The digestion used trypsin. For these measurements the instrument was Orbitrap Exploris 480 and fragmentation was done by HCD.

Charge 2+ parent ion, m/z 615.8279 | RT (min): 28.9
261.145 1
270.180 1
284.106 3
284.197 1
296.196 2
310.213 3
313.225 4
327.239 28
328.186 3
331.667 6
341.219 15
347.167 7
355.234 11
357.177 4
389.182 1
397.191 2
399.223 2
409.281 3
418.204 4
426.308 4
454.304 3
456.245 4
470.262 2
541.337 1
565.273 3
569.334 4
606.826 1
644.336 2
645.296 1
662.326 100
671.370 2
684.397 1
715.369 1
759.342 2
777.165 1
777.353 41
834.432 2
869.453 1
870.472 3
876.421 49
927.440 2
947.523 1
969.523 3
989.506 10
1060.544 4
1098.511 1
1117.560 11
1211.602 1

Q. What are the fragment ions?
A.
| m/z | ion |
|---|---|
| 347.167 | y3 |
| 418.204 | y4 |
| 565.273 | y5 |
| 662.326 | y6 |
| 331.667 | y6 2+ |
| 777.353 | y7 |
| 389.182 | y7 2+ |
| 876.421 | y8 |
| 989.506 | y9 |
| 1060.544 | y10 |
| 1117.560 | y11 |
| 355.234 | b4 |
| 454.304 | b5 |
| 569.334 | b6 |
| 645.296 | y6-NH3 |
| 759.342 | y7-H2O |
| 327.239 | a4 |
| 426.308 | a5 |
| 541.337 | a6 |
| 606.826 | parent-H2O 2+ |
| 284.197 | int(AIV) |
| 328.186 | int(IVD) |
| 341.219 | int(GAIV) |
| 399.223 | int(AIVD) |

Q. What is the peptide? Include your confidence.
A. IGAIVDPFAN[Deamidated]GR (prob. 95%)

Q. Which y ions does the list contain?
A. y3, y4, y5, y6, y7, y8, y9, y10 and y11.

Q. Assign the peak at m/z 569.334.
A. m/z 569.334 = b6; the first 6 residues (IGAIVD), charge 1+.

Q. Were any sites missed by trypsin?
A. It has none.

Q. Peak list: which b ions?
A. b4, b5 and b6.